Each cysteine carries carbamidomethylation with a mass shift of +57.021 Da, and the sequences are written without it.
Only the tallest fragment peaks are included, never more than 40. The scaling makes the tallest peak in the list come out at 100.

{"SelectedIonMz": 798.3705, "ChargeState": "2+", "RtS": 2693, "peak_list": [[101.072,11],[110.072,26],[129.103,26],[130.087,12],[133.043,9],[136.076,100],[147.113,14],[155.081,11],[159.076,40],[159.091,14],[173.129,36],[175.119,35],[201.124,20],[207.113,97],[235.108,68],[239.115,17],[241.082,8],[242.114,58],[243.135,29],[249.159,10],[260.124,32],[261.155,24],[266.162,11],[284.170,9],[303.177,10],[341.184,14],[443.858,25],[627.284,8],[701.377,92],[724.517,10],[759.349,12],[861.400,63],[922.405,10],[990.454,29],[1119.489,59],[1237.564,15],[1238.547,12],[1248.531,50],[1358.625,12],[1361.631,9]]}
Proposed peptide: SATVTDVYNEMTHK
Match confidence: 90%
Modified residues: none
Monoisotopic mass: 1594.7297 Da
Bond coverage: 7 of 13
Protein: 2-oxoacid dehydrogenase acyltransferase catalytic domain-containing protein (HMPREF9195_00164, A0AA87NUE7)
Fragment assignments:
immonium H: 110.07
y1-H2O: 129.10
y1-NH3: 130.09
immonium Y: 136.08
y1: 147.11
b2: 159.08
b3-H2O: 242.11
b3: 260.12
y2-H2O: 266.16
y2: 284.17
b4-H2O: 341.18
y5-H2O: 627.28
y6: 759.35
y7: 922.41
y9-NH3: 1119.49
y10: 1237.56

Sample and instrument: Sample conditions: material: cell pellet. The sample was digested using trypsin. Tandem mass spectra were obtained on Q Exactive.